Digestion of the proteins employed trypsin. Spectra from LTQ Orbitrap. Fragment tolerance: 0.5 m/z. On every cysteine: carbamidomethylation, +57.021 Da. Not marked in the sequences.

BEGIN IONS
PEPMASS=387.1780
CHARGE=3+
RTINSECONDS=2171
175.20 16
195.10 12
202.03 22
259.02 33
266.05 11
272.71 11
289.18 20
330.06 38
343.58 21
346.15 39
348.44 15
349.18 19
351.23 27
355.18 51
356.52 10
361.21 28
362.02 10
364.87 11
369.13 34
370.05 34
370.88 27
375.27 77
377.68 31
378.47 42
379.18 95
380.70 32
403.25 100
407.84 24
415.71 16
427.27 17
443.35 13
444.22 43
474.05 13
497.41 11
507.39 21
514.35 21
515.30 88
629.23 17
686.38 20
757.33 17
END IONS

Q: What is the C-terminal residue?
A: R = arginine.

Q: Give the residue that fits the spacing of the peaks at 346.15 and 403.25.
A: It works out to 57.10, which fits glycine (G) (residue mass 57.02).

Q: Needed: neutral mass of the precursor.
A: Neutral mass = 3 × (m/z − 1.00728) = 1158.512 Da.

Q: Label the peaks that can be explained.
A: 175.20 is y1 +R | 289.18 is y3 +GG | 346.15 is y4 +G | 403.25 is y5 +G | 415.71 is y11++ | 444.22 is b7 | 629.23 is b9 +GQ | 686.38 is b10 +G | 343.58 is b10++ | 757.33 is b11 +A | 379.18 is b11++ | 407.84 is b12++ +G | 507.39 is y14-H2O++ | 369.13 is b6-H2O | 330.06 is y8++ or b5

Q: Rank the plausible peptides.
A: GAGGSGGGQGAGGGGR
Conf.: 0.99